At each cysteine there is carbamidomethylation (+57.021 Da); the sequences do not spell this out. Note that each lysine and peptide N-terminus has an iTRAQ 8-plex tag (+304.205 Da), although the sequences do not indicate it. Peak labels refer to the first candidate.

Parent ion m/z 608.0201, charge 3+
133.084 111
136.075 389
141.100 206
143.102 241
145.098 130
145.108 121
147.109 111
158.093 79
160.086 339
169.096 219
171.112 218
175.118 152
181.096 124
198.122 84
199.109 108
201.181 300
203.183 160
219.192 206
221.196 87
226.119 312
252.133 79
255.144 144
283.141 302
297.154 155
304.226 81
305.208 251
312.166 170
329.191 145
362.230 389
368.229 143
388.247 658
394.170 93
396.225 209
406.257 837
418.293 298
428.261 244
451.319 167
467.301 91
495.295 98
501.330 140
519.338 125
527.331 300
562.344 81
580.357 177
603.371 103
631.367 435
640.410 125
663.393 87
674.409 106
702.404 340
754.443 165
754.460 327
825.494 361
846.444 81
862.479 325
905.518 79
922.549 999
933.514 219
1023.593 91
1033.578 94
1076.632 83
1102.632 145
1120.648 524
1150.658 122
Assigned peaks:
ion	m/z
y1 +R	175.118
y3 +GP	329.191
y4 +V	428.261
y5 +V	527.331
y6 +L	640.410
y7 +N	754.460
y8 +A	825.494
y9 +P	922.549
y10 +T	1023.593
y11 +P	1120.648
b1 +T	406.257
b3 +PQ	631.367
b4 +A	702.404
y1-NH3	158.093
y2-NH3	255.144
y3-NH3	312.166
y9-NH3	905.518
y11-H2O	1102.632
a3	603.371
a4	674.409
int(AP)	169.096
int(PT-CO)	171.112
int(PT-H2O)	181.096
int(PQ-CO)	198.122
int(PT)	199.109
int(PQ)	226.119
int(PAN)	283.141
int(PQA)	297.154
int(PANL)	396.225
int(PANLV)	495.295
Assignment: TPQAPTPANLVVGPR (99%)
Precursor error: -1.7 ppm
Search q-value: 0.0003
Taxon: Mus musculus
Precursor neutral mass: 1821.038 Da
Stretches of unproven order: P2-Q3, G13-P14

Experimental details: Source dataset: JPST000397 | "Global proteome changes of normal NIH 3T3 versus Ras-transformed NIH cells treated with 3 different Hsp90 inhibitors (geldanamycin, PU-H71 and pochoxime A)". The sample was taken from Mus musculus. Experimental condition: material: cultured fibroblast cells; time: 24 h treatment; medium: DMEM with 10% fetal bovine serum; mixed in run: normal NIH-3T3 and Ras-transformed NIH-3T3 cells treated with vehicle (DMSO), geldanamycin, PU-H71 or pochoxime A. Proteins were subjected to digestion with trypsin. The peptides were measured on TripleTOF 5600.